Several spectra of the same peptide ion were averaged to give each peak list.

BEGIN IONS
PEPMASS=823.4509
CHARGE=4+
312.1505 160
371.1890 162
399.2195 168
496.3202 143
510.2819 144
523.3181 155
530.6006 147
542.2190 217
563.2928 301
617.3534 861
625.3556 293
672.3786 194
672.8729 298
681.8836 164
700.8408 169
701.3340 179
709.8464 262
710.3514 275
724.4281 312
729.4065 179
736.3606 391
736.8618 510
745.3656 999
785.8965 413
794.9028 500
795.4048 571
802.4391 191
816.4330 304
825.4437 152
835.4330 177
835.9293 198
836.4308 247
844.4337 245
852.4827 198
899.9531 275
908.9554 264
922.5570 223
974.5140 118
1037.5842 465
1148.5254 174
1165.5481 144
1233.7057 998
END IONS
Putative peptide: QMELGLGIHGEPGVAVVELQPVDVVVEHVLK
Estimated confidence: fairly confident, 90%
Modified residues: none; Molecular formula: C148H244N38O44S; Monoisotopic mass: 3289.7744 Da; Share of listed intensity explained: 89%; Bonds covered: 12 of 30; Order not shown by the fragments: Q1-E11, P12-V14, L19-Q20, P21-V22, H28-K31
Assignments: 312.15 is int PVD; 371.19 is int ELQ; 399.22 is int AVVE; 496.32 is y4; 510.28 is y9-H2O(2+); 523.32 is int PGVAVV; 542.22 is b5-NH3; 617.35 is y11(2+); 625.36 is y5; 672.38 is y12-H2O(2+); 672.87 is y12-NH3(2+); 700.84 is b14-H2O(2+); 701.33 is b14-NH3(2+); 709.85 is b14(2+); 710.35 is b14(2+) M+1; 724.43 is y6; 729.41 is y13-NH3(2+); 736.36 is b15-H2O(2+); 736.86 is b15-NH3(2+); 745.37 is b15(2+); 785.90 is b16-H2O(2+); 794.90 is b16(2+); 795.40 is b16(2+) M+1; 802.44 is y14(2+); 835.43 is b17-H2O(2+); 835.93 is b17-NH3(2+); 836.43 is b17-NH3(2+) M+1; 844.43 is b17(2+); 899.95 is b18-H2O(2+); 908.96 is b18(2+); 922.56 is y8; 1037.58 is y9; 1148.53 is b11-NH3; 1165.55 is b11; 1233.71 is y11

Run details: The sample analysed here came from Zea mays. Fragmentation | CID.